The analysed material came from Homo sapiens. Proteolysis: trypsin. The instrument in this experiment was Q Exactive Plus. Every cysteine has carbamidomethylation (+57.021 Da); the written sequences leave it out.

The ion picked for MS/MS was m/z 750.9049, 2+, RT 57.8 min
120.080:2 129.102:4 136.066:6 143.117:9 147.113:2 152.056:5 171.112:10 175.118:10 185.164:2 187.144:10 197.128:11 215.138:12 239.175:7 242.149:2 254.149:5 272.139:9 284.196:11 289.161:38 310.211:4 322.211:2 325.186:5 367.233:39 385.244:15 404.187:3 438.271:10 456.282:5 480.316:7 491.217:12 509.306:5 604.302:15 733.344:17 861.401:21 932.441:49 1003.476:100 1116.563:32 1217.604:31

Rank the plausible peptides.
GLITIAAQELSDNR
P(correct): 99%

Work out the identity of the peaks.
a2: 143.117
b2: 171.112
y1: 175.118
internal-IT-CO: 187.144
internal-IT-H2O: 197.128
internal-IT: 215.138
b3: 284.196
y2: 289.161
b4-H2O: 367.233
b4: 385.244
y3: 404.187
b5-H2O: 480.316
y4: 491.217
y5: 604.302
y6: 733.344
y7: 861.401
y8: 932.441
y9: 1003.476
y10: 1116.563
y11: 1217.604

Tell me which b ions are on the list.
b2, b3 and b4.

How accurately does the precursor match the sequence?
Using the theoretical m/z of 750.9045, one obtains an error of +0.6 ppm.

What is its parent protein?
Copine-2 (CPNE2, Q96FN4), residues 142 to 155.